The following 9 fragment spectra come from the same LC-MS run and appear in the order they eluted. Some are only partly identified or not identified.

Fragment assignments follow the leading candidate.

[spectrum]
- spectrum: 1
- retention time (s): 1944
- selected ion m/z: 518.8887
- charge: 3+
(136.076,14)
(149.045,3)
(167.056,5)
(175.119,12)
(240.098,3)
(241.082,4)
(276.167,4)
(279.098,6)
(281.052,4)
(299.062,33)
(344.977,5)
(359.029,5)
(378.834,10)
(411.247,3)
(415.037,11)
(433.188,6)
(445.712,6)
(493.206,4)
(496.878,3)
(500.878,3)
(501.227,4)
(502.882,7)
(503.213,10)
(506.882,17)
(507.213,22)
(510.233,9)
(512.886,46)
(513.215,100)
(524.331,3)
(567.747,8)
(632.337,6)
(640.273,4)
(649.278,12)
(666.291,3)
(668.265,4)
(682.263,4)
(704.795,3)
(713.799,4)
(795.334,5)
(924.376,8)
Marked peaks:
- y1 +R, 175.119
- y3 +VH, 411.247
- y4 +I, 524.331
- y9++, 510.233
- y10++ +D, 567.747
- y10+++, 378.834
- y11++ +Y, 649.278
- y11+++, 433.188
- y12++ +E, 713.799
- y9-H2O++, 501.227
- y11-H2O++, 640.273
- y12-H2O++, 704.795
- b2-H2O, 240.098
- b2-NH3, 241.082
- b12-NH3++, 682.263
- p-H2O+++, 512.886
- p-NH3+++, 513.215
- internal YD, 279.098
- immonium Y, 136.076
Leading candidate: QEYDESGPSIVHR + a calcium ion in place of two protons (+37.947 Da) (site open), probable, 90%

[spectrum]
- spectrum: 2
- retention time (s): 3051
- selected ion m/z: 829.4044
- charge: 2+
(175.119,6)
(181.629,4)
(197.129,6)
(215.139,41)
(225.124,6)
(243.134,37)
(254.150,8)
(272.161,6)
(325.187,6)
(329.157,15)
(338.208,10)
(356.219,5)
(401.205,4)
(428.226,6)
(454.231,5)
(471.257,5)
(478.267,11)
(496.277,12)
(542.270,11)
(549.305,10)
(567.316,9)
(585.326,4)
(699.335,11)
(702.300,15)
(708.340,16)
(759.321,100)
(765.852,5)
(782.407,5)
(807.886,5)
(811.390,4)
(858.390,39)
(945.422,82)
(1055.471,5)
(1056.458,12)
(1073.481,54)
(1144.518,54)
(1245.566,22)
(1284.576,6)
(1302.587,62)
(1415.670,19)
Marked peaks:
- y1 +R, 175.119
- y3 +D[Dehydrated]G, 329.157
- y4 +V, 428.226
- y5 +N, 542.270
- y6 +C[Carbamidomethyl], 702.300
- y7 +G, 759.321
- y8 +V, 858.390
- y9 +S, 945.422
- y10 +Q, 1073.481
- y11 +A, 1144.518
- y12 +T, 1245.566
- y13 +G, 1302.587
- y14 +L, 1415.670
- y14++, 708.340
- b2 +EI, 243.134
- b3 +L, 356.219
- b6 +GTA, 585.326
- y10-H2O, 1055.471
- y10-NH3, 1056.458
- y13-H2O, 1284.576
- y14-H2O++, 699.335
- b2-H2O, 225.124
- b3-H2O, 338.208
- b5-H2O, 496.277
- b6-H2O, 567.316
- b8-H2O, 782.407
- a2, 215.139
- internal LGT-H2O, 254.150
- internal LGT, 272.161
Leading candidate: EILGTAQSVGC[Carbamidomethyl]NVD[Dehydrated]GR, probable, 85%
Mods: carbamidomethylation on C11 and dehydration on D14
Calculated monoisotopic mass: 1656.7890 Da

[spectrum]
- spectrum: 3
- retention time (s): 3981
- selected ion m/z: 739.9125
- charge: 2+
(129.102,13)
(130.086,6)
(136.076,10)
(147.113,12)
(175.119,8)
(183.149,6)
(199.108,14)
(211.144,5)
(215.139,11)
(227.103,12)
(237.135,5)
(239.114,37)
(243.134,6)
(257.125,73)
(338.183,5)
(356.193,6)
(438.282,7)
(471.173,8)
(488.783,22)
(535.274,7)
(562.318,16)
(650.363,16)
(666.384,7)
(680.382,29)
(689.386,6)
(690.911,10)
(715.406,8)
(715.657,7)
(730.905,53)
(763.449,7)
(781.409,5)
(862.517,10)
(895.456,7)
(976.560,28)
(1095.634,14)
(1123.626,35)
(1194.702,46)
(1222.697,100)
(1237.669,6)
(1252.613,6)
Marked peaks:
- y2 +HT, 257.125
- y3 +V, 356.193
- b4, 438.282
- b6 +PD, 650.363
- b7 +I, 763.449
- b8 +V, 862.517
- b9 +N, 976.560
- b9++, 488.783
- b10 +F, 1123.626
- b10++, 562.318
- b11 +V, 1222.697
- b12++ +H, 680.382
- y2-H2O, 239.114
- y3-H2O, 338.183
- a10, 1095.634
- a11, 1194.702
- p-H2O++, 730.905
- internal PI-CO, 183.149
- internal PI, 211.144
- internal VH, 237.135
Leading candidate: APIRPDIVNFVHT, confident, 99%
Mods: none
Calculated monoisotopic mass: 1477.8041 Da

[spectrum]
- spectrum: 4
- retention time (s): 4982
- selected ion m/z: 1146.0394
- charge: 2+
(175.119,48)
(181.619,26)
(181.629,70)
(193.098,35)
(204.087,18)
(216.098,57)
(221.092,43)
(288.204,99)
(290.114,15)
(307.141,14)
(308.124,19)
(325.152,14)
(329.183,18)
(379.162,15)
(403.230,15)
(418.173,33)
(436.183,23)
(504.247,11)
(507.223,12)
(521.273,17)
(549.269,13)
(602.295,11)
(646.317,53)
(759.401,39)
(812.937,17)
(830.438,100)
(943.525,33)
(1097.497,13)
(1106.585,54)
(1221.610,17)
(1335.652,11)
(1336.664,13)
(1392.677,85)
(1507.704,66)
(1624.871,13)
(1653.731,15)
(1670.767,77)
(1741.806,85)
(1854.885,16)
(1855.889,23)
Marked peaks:
- y1 +R, 175.119
- y2 +L, 288.204
- y3 +D, 403.230
- y5 +NE, 646.317
- y6 +L, 759.401
- y7 +A, 830.438
- y8 +I, 943.525
- y9 +Y, 1106.585
- y10 +D, 1221.610
- y11 +N, 1335.652
- y12 +G, 1392.677
- y13 +D, 1507.704
- y14 +Y, 1670.767
- y15 +A, 1741.806
- y16 +I, 1854.885
- b2 +GY, 221.092
- b3 +S, 308.124
- b4 +Q, 436.183
- b5 +I, 549.269
- y14-NH3, 1653.731
- b3-H2O, 290.114
- b4-H2O, 418.173
- b6-H2O, 602.295
- a2, 193.098
- a5, 521.273
- internal SQ, 216.098
- internal SQI, 329.183
- internal YSQ, 379.162
- y11 M+1, 1336.664
- y16 M+1, 1855.889
Leading candidate: GYSQIAYDGNDYIALNEDLR as its M+1 isotope, confident, 99%
Mods: none
Calculated monoisotopic mass: 2289.0550 Da

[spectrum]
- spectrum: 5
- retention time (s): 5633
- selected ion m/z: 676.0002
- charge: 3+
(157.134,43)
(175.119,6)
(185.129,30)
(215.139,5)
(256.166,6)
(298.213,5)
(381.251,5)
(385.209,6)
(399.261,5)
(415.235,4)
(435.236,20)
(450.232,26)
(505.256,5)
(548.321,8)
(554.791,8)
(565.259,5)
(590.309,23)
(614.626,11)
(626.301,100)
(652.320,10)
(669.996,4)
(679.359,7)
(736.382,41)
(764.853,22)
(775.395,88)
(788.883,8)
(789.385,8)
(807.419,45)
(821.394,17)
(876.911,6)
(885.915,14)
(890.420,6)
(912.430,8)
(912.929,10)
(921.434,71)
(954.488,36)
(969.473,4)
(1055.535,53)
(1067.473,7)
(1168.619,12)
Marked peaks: no assignments
Leading candidate: unassigned

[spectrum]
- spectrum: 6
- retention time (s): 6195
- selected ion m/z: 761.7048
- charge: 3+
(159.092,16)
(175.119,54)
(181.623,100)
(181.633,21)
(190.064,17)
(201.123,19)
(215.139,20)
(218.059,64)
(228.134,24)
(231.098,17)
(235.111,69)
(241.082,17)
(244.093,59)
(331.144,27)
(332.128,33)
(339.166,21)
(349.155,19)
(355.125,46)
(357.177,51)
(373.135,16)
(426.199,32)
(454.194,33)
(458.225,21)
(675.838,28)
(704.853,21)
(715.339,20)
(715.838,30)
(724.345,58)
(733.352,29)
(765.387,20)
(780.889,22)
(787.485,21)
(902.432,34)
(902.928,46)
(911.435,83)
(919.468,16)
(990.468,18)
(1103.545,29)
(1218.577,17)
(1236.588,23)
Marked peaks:
- y2 +CI, 235.111
- y3 +N, 349.155
- b3 +EEN, 373.135
- b11, 1236.588
- b13++ +QT, 733.352
- b16++ +LNE, 911.435
- y3-H2O, 331.144
- y3-NH3, 332.128
- y8-NH3, 902.432
- b2-H2O, 241.082
- b3-H2O, 355.125
- b4-H2O, 454.194
- b9-H2O, 990.468
- b10-H2O, 1103.545
- b11-H2O, 1218.577
- b13-H2O++, 724.345
- b14-H2O++, 780.889
- b16-NH3++, 902.928
- a2, 231.098
- internal NC-CO, 190.064
- internal TL, 215.139
- internal NC, 218.059
- internal LN, 228.134
- internal EN, 244.093
- internal LDQ, 357.177
- internal QTLD, 458.225
Leading candidate: EENVGLHQTLDQTLNELNCI, probable, 90%
Mods: none
Calculated monoisotopic mass: 2282.0849 Da

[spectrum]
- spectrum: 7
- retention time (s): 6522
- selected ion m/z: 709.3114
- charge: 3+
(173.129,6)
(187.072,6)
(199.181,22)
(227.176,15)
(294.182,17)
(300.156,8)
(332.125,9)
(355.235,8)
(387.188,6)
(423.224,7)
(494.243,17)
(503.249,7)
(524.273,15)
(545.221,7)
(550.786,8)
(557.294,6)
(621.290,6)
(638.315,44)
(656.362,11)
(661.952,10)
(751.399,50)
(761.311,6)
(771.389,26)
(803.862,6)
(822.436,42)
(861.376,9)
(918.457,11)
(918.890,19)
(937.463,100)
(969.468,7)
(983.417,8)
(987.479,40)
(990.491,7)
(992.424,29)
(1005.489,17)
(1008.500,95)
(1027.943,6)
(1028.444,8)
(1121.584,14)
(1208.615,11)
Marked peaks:
- y14++, 803.862
- y15++ +D, 861.376
- y16++ +D, 918.890
- y17++ +F, 992.424
- y17+++, 661.952
- y18++ +A, 1027.943
- y17-H2O++, 983.417
- y18++ M+1, 1028.444
Leading candidate: AAFDDAIAELDTLSEESYK, carrying a calcium ion in place of two protons (+37.947 Da) at an undetermined site, possible, 40%

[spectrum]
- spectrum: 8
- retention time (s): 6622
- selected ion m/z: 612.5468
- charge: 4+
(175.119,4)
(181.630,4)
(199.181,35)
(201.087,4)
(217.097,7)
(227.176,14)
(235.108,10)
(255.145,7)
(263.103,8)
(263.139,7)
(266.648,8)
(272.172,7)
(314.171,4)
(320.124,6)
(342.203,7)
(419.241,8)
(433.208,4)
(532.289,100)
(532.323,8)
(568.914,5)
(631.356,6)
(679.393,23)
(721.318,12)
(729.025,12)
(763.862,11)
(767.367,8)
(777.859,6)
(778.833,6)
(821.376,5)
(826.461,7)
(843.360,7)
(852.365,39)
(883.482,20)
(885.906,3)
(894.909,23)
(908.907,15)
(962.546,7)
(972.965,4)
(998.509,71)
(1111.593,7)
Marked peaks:
- y1 +R, 175.119
- y2 +P, 272.172
- y4 +PY, 532.289
- y4++, 266.648
- y5 +V, 631.356
- b2 +FD, 263.103
- b3 +G, 320.124
- y2-NH3, 255.145
- a2, 235.108
Leading candidate: FDGALNVDLTEFQTNLVPYPR + a calcium ion in place of two protons (+37.947 Da) (site open), possible, 40%

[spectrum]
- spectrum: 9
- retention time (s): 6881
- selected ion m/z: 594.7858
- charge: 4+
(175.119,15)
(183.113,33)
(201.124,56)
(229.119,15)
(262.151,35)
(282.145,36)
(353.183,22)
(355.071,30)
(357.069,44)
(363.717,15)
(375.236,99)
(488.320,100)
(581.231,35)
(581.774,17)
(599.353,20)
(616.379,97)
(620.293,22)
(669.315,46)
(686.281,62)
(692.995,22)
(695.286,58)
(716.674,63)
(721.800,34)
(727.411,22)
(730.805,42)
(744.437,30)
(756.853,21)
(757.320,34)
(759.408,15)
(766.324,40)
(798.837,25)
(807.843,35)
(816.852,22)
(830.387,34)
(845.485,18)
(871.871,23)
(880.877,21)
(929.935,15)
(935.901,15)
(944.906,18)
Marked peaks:
- y1 +R, 175.119
- y2 +S, 262.151
- y3 +L, 375.236
- y4 +L, 488.320
- y5 +Q, 616.379
- y6 +Q, 744.437
- y7 +T, 845.485
- y14++, 756.853
- y15++ +F, 830.387
- y17++ +AQ, 929.935
- b2 +EV, 229.119
- y5-NH3, 599.353
- y6-NH3, 727.411
- y6-H2O++, 363.717
- b3-H2O, 282.145
- b4-H2O, 353.183
- a2, 201.124
Leading candidate: EVAAFAQFGSDLDAATQQLLSR plus a calcium ion in place of two protons (+37.947 Da), site not determined, probable, 90%

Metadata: Taxonomy: Cricetulus griseus. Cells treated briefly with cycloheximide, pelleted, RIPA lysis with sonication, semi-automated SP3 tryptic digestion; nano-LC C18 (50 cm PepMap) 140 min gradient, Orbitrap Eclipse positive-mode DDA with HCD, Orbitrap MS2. Sample details: strain: CHO-K1GS (non-antibody producing); material: cell pellet; medium: CD FortiCHO with 4 mM L-glutamine; treatment: cycloheximide before harvest; dose: 100 µg/ml for 5 min; time: 96 h (exponential phase). Protease for the digest: trypsin. Spectra were acquired by HCD fragmentation; the instrument was Orbitrap Eclipse.